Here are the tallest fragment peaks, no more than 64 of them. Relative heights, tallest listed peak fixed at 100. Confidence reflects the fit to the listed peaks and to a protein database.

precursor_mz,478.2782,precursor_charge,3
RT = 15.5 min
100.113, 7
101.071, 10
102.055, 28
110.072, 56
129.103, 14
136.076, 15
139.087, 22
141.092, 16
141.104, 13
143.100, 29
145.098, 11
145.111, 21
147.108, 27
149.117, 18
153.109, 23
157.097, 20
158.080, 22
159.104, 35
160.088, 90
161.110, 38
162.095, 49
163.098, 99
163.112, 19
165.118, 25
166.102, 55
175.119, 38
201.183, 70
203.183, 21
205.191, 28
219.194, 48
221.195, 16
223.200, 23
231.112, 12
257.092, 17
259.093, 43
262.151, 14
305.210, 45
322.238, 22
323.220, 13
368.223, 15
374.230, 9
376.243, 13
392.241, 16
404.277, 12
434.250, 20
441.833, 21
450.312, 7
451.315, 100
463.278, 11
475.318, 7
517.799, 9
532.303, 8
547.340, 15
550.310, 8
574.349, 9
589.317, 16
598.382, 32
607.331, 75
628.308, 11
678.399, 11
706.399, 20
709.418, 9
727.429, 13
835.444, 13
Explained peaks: 451.315 is y1 | 598.382 is y2 | 727.429 is y3 | 392.241 is b1 | 463.278 is b2 | 550.310 is b3 | 607.331 is b4 | 706.399 is b5 | 835.444 is b6 | 709.418 is y3-H2O | 532.303 is b3-H2O | 589.317 is b4-H2O | 102.055 is Imm-E | 305.210 is whole tag
Possible peptides:
1. [iTRAQ8plex]-SASGVEFK[iTRAQ8plex] (confidence 99%)
Elemental formula: C50[13C]14H105N15[15N]2O19; Calculated mass: 1431.8183 Da; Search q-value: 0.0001; Protein: Non-selective voltage-gated ion channel VDAC2 (A0A3Q1EJC2); Order not shown by the fragments: none

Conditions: Species: Acanthochromis polyacanthus. The study examines how elevated CO2 (short-term, long-term developmental and inter-generational exposure) affects the brain proteome of 5-week-old juvenile spiny damselfish whose parents were either behaviourally sensitive or tolerant to elevated CO2. Pools of three brains per treatment and parental phenotype were labelled with iTRAQ 8-plex, giving two experiments (two family lines) each mixing four CO2 treatments for two parental phenotypes. Sample details: material: whole brain; time: juvenile, 5 weeks old; extract: protein, tryptic peptides, SCX fractionated; mixed channels: control and elevated CO2 (short-term, long-term, inter-generational) for sensitive and tolerant parental phenotypes. The sample was digested using trypsin. The instrument used was Q Exactive HF.